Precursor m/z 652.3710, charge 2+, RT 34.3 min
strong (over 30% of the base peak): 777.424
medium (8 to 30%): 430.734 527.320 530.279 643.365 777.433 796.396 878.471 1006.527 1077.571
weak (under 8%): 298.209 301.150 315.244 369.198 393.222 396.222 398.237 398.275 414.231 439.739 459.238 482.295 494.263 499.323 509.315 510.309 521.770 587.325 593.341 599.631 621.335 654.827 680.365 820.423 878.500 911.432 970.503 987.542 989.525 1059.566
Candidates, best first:
  LLAQTPSVTFAR, confident
Mods: none | Formula: C59H98N16O17 | Calculated monoisotopic mass: 1302.7296 Da | Share of listed intensity explained: 73% | Observed mass: 1302.727 Da
Fragment ions: 777.424 y7, 1077.571 y10, 1006.527 y9, 878.471 y8, 643.365 prec-H2O^2, 530.279 y10-H2O^2, 527.320 b5, 430.734 y8-H2O^2, 301.150 int. AQT, 1059.566 y10-H2O, 680.365 y6, 414.231 int. LAQT, 499.323 a5, 439.739 y8^2, 494.263 y4, 989.525 y9-NH3, 593.341 y5, 509.315 b5-H2O, 298.209 b3, 393.222 y3, 587.325 y11-NH3^2

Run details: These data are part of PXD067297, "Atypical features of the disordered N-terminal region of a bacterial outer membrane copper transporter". The sample was taken from Caulobacter vibrioides NA1000. Sample conditions: strain: NA1000; medium: PYE. The proteins were cleaved with trypsin. Note that the instrument was timsTOF Pro.